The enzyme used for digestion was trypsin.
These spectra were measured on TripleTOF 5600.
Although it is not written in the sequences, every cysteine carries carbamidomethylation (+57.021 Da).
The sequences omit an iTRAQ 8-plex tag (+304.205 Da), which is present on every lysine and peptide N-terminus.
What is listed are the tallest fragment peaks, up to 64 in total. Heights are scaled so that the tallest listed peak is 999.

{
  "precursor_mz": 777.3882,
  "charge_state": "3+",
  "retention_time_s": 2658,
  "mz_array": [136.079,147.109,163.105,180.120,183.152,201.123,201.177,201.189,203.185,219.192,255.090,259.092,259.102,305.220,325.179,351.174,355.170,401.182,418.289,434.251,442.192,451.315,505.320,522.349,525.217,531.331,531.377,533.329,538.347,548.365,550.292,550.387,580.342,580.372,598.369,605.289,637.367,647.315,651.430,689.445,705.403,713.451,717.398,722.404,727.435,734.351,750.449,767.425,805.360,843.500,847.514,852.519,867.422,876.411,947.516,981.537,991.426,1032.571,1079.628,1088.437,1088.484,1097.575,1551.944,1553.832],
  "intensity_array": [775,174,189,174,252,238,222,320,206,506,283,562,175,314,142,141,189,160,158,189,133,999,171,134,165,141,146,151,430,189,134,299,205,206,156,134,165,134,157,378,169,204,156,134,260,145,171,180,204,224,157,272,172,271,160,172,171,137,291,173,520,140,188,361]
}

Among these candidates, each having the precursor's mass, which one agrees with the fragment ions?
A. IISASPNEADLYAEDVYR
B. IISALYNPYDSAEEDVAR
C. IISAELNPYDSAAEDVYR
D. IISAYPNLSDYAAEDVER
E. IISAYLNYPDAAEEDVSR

IISAYLNYPDAAEEDVSR, labeled E. How many b and y ions does each candidate match? 3 for A, 6 for B, 3 for C, 4 for D and 10 for E.

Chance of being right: 0.99
Annotation: 1088.484 (y10) | 689.445 (b4) | 1079.628 (b7) | 852.519 (b5) | 876.411 (y8) | 805.360 (y7) | 991.426 (y9) | 418.289 (b1) | 531.377 (b2) | 605.289 (y5)